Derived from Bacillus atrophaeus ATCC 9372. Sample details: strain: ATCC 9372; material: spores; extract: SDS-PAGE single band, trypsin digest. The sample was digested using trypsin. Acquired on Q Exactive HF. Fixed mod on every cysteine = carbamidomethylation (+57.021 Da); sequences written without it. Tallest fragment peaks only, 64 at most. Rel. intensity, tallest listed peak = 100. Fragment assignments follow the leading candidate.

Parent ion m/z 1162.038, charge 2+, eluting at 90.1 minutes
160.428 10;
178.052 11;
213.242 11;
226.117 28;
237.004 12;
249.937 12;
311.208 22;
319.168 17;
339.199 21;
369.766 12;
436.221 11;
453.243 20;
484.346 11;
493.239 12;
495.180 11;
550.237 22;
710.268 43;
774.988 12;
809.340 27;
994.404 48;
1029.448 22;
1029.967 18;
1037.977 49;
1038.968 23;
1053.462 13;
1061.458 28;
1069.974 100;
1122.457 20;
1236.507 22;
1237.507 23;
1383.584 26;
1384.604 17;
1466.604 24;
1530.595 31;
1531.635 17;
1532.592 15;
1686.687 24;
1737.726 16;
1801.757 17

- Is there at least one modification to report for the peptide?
  Yep: oxidation on M10.

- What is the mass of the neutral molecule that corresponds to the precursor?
  By the relation M = (m/z − 1.00728) × 2, M is 2322.061 Da.

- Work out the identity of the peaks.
  319.168: y3 | 550.237: y5 | 710.268: y6 | 809.340: y7 | 994.404: y9 | 1122.457: y10 | 1236.507: y11 | 1383.584: y12 | 1530.595: y13 | 1686.687: y15 | 1069.974: y20^2+ | 339.199: b4 | 1466.604: y13-64 | 1061.458: y20-17^2+ | 226.117: int. PGA | 453.243: int. PGALN | 1237.507: y11 isotope

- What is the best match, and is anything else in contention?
  AIPGALNGVM(ox)FNQGQVCCAGSR [near certain, 99%]

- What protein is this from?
  Aldehyde dehydrogenase (BATR1942_08325, A0ABM5LXD2), residues 284 to 305.